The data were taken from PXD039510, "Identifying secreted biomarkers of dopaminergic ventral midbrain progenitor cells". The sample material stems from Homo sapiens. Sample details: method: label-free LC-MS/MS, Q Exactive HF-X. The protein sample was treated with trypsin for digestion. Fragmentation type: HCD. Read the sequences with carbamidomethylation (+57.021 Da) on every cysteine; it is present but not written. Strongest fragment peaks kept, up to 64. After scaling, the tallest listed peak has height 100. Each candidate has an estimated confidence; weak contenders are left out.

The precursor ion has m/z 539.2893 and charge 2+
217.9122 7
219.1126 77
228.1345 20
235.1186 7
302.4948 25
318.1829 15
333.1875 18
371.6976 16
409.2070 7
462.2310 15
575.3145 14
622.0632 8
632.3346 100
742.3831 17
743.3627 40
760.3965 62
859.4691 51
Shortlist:
1. AFVQGLETGR	high
Modifications: none; Chemical formula: C47H76N14O15; Calculated monoisotopic mass: 1076.5615 Da; Taxon: Homo sapiens; Measured neutral mass: 1076.564 Da
Ion assignments:
y(6): 632.3346
b(2): 219.1126
y(7): 760.3965
y(8): 859.4691
y(7)-NH3: 743.3627
int. VQ: 228.1345
y(3): 333.1875
y(7)-H2O: 742.3831
y(7)-H2O(2+): 371.6976
b(3): 318.1829
y(4): 462.2310
y(5): 575.3145